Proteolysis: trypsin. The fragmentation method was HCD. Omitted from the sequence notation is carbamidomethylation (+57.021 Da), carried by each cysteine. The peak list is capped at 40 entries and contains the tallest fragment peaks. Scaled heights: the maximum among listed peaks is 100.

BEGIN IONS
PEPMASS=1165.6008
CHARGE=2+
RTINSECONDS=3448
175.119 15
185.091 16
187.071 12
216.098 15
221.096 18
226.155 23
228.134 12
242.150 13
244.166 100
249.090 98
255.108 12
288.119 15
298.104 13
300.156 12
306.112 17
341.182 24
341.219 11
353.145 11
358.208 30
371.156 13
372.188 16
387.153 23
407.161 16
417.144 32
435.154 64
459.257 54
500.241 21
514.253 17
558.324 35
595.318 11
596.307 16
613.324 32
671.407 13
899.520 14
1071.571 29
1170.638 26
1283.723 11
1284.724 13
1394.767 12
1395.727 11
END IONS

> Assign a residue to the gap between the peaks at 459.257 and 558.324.
The distance between the peaks is 99.067, which fits the residue mass of valine (V), 99.068.

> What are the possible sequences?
{"M[Oxidation]TGEIGTNVQIVGDDLLVTNPK": 0.99}

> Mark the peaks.
mz,ion
244.166,y2
358.208,y3
459.257,y4
558.324,y5
671.407,y6
899.520,y8
1071.571,y10
1170.638,y11
1283.723,y12
249.090,b2
306.112,b3
435.154,b4
226.155,y2-H2O
341.182,y3-NH3
185.091,b2-CH4SO
371.156,b4-CH4SO
417.144,b4-H2O
221.096,a2
407.161,a4
187.071,internal-GE
216.098,internal-TN
228.134,internal-VQ
242.150,internal-QI
288.119,internal-TGE
300.156,internal-GEI
341.219,internal-VQI
372.188,internal-GTNV
387.153,internal-VGDD
1284.724,y12 iso1

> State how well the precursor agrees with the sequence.
Compared with the calculated m/z (1165.5990), the error amounts to +1.5 ppm.

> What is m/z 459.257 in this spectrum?
Peak m/z 459.257 -> y4: the last 4 residues (TNPK), charge 1+.

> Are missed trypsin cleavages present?
It has none.

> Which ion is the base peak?
m/z 244.166 represents y2, namely the last 2 residues (PK), charge 1+.